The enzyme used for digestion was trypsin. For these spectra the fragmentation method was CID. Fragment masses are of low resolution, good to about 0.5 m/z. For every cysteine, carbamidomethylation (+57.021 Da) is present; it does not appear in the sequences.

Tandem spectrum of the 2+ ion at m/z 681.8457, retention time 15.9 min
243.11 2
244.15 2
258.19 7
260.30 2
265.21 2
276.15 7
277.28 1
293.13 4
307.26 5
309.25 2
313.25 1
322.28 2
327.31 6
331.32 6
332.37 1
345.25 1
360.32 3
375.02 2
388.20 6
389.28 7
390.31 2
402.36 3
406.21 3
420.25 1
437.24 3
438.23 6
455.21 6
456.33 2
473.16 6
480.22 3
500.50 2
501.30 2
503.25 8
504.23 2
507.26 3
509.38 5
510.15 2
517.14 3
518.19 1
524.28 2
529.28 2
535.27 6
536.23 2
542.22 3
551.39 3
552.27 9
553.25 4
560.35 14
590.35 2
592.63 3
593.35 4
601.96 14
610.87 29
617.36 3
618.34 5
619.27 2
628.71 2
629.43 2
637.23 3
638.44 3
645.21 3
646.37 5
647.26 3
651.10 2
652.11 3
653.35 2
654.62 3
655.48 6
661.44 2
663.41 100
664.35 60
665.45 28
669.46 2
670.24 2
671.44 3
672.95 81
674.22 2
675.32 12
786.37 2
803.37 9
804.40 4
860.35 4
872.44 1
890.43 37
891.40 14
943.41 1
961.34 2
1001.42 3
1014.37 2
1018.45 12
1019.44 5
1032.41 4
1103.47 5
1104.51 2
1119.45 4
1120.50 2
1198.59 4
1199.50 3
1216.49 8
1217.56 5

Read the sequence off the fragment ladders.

The precursor's neutral mass is 1361.677 Da, given m/z 681.8457 and charge 2+.

y-ion ladder, read starting at the C-terminus, from H2O plus a proton (19.018):
y2 260.30: +241.28 = a mass that would fit K/Q + L/I
y3 331.32: +71.02 = A
y5 503.25: +171.93 = a mass that would fit A + T, or D + G
y6 618.34: +115.09 = D
y7 675.32: +56.98 = G
y8 803.37: +128.05 = K/Q
y9 890.43: +87.06 = S
y10 1018.45: +128.02 = K/Q
y11 1119.45: +101.00 = T
What is left from the last y ion to MH+: 243.23 = a mass that would fit D + K/Q, or E + N, or G + W, or R + S

Reading from the N-terminal end, the b series starts at a proton (1.007):
b? 473.16: +472.15 = a gap, not read here
b? 860.35: +387.19 = a gap, not read here
b? 961.34: +100.99 = T
b? 1032.41: +71.07 = A
b? 1103.47: +71.06 = A
b? 1216.49: +113.02 = L/I
From the end of the b ladder to the whole peptide (MH+, less water): 128.18 = K/Q

These singly charged ions give only part of the sequence: <243.23>T(K/Q)S(K/Q)GDTAAL(K/Q). L stands for leucine or isoleucine, which have the same mass.

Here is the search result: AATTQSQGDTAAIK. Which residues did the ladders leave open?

Gap 243.23 -> AAT (243.122)
Its calculated mass is 1361.679 Da, and the precursor gives 1361.677.

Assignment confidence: secure
Labelled peaks: y2-NH3 243.11, y2 260.30, y3 331.32, b5-H2O 455.21, b5-H2O 13C 456.33, b5 473.16, y5 503.25, y5 13C 504.23, b6-H2O 542.22, b6 or y11²⁺ 560.35, y12-H2O²⁺ 601.96, y12²⁺ 610.87, y6 618.34, y6 13C 619.27, parent-H2O²⁺ 672.95, y7 675.32, y8-NH3 786.37, y8 803.37, y8 13C 804.40, b9 860.35, y9 890.43, y9 13C 891.40, b10-H2O 943.41, b10 961.34, y10-NH3 1001.42, y10 1018.45, y10 13C 1019.44, b11 1032.41, b12 1103.47, b12 13C 1104.51, y11 1119.45, y11 13C 1120.50, b13-H2O 1198.59, b13 1216.49, b13 13C 1217.56